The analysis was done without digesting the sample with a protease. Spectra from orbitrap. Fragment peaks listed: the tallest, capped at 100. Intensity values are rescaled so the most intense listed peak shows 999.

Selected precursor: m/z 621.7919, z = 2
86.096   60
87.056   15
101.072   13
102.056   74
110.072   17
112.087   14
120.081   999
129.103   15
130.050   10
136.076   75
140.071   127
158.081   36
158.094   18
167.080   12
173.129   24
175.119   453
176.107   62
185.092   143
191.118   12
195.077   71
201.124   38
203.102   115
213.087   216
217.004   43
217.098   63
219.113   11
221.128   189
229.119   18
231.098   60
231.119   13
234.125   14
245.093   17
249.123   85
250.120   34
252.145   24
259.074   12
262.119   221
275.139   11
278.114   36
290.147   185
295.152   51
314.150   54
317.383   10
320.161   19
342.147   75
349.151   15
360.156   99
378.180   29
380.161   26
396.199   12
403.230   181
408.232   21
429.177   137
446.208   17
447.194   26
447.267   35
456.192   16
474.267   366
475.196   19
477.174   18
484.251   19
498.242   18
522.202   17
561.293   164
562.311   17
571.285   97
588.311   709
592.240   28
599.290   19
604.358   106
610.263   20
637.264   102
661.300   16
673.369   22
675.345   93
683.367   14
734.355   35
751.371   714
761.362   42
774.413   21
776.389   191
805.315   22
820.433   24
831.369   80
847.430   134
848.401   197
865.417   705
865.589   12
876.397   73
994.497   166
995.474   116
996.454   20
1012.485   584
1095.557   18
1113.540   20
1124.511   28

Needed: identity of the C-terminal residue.
R = arginine.

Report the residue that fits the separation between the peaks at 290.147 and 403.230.
The distance between the peaks is 113.083, which fits the residue mass of leucine or isoleucine (L/I), 113.084.

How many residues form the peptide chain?
10 residues in total.

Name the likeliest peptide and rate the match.
1. ETFNYNAIDR 0.99

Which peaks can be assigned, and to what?
86.096 -> immonium L/I; 87.056 -> immonium N; 102.056 -> a1; 112.087 -> immonium R-NH3; 120.081 -> immonium F; 136.076 -> immonium Y; 158.094 -> y1-NH3; 175.119 -> y1; 201.124 -> internal ID-CO; 203.102 -> a2; 213.087 -> b2-H2O; 221.128 -> internal TF-CO; 229.119 -> internal ID; 231.098 -> b2; 234.125 -> internal FN-CO; 249.123 -> internal TF; 250.120 -> internal NY-CO; 262.119 -> internal FN; 278.114 -> internal NY; 290.147 -> y2; 349.151 -> internal YNA; 360.156 -> b3-H2O; 403.230 -> y3; 474.267 -> y4; 571.285 -> y5-NH3; 588.311 -> y5; 637.264 -> b5-H2O; 734.355 -> y6-NH3; 751.371 -> y6; 865.417 -> y7; 1012.485 -> y8; 1113.540 -> y9

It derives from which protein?
Phosphatidylinositol 4-kinase type 2-beta (PI4K2B, Q8TCG2), residues 215 to 224.

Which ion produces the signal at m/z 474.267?
Peak at m/z 474.267, assigned y4: the last 4 residues (AIDR), charge 1+.